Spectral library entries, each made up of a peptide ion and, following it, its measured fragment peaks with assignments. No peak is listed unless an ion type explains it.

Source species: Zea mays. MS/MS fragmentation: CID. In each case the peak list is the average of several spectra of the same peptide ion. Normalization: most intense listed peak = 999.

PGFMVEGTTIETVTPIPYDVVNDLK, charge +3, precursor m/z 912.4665
(312.186,68) (int(TPI))
(433.184,63) (b4)
(531.769,532) (y9++)
(532.264,451) (y9++ isotope)
(588.325,72) (y5)
(636.836,633) (y11++)
(661.291,165) (b6)
(802.418,74) (y7)
(819.359,145) (b8)
(906.451,116) (prec-H2O+++)
(920.406,128) (b9)
(965.480,70) (y8)
(1033.490,122) (b10)
(1062.532,999) (y9)
(1162.531,153) (b11)
(1245.565,105) (b12-H2O)
(1263.574,122) (b12)
(1272.668,598) (y11)
(1362.645,88) (b13)
(1373.714,182) (y12)
(1463.690,115) (b14)
ID confidence: 99%

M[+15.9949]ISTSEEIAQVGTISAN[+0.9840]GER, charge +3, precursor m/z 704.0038
(361.176,100) (y3)
(476.203,185) (y4)
(536.228,75) (b5)
(547.237,307) (y5)
(634.269,934) (y6)
(665.269,139) (b6)
(697.990,103) (prec-H2O+++)
(730.320,110) (y7-NH3)
(747.353,387) (y7)
(776.302,116) (b7-H2O)
(794.310,742) (b7)
(848.399,318) (y8)
(887.407,194) (y9-H2O)
(889.383,165) (b8-H2O)
(905.419,999) (y9)
(907.399,399) (b8)
(978.430,132) (b9)
(979.432,153) (b9 isotope)
(1004.482,296) (y10)
(1106.487,152) (b10)
(1132.542,102) (y11)
ID confidence: 99%

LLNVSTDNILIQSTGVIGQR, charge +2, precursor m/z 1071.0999
(341.212,224) (b3)
(360.192,444) (y3)
(412.284,169) (a4)
(440.279,252) (b4)
(473.276,429) (y4)
(527.311,149) (b5)
(572.341,117) (y5)
(629.364,369) (y6)
(730.409,251) (y7)
(743.382,201) (b7)
(817.440,742) (y8)
(840.401,126) (b8-NH3)
(945.498,999) (y9)
(953.484,184) (b9-NH3)
(1058.580,436) (y10)
(1062.079,111) (prec-H2O++)
(1062.577,300) (prec-NH3++)
(1066.566,106) (b10-NH3)
(1083.591,295) (b10)
(1171.665,373) (y11)
(1196.672,201) (b11)
(1324.731,79) (b12)
ID confidence: 99%

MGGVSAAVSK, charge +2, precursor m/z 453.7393
(230.109,32) (int(SAA))
(234.141,47) (y2)
(246.087,45) (b3)
(333.207,72) (y3)
(404.245,76) (y4)
(475.277,113) (y5)
(544.295,55) (y6-H2O)
(545.279,48) (y6-NH3)
(562.310,578) (y6)
(661.377,105) (y7)
(718.397,282) (y8)
(757.404,53) (y9-H2O)
(775.419,999) (y9)
ID confidence: 99%

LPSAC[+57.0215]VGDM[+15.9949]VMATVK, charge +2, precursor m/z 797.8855
(256.125,141) (int(PSA))
(298.169,98) (b3)
(347.225,126) (y3)
(351.195,103) (b4-H2O)
(369.209,117) (b4)
(416.150,170) (int(PSAC[+57.0215]))
(418.260,118) (y4)
(501.237,105) (a5)
(515.216,146) (int(PSAC[+57.0215]V))
(529.234,186) (b5)
(549.296,174) (y5)
(600.310,219) (a6)
(613.773,67) (y11++)
(628.302,284) (b6)
(648.369,108) (y6)
(683.798,136) (y13-H2O++)
(709.331,100) (y14-CH4SO++)
(732.818,69) (y14-NH3++)
(741.334,873) (y14++)
(741.834,999) (y14++ isotope)
(765.875,547) (prec-CH4SO++)
(788.866,240) (prec-H2O++)
(795.398,124) (y7)
(903.449,165) (y9-CH4SO)
(910.431,115) (y8)
(947.385,68) (b9)
(967.445,669) (y9)
(1046.449,118) (b10)
(1066.519,82) (y10)
(1177.482,91) (b11)
(1226.540,206) (y11)
ID confidence: 99%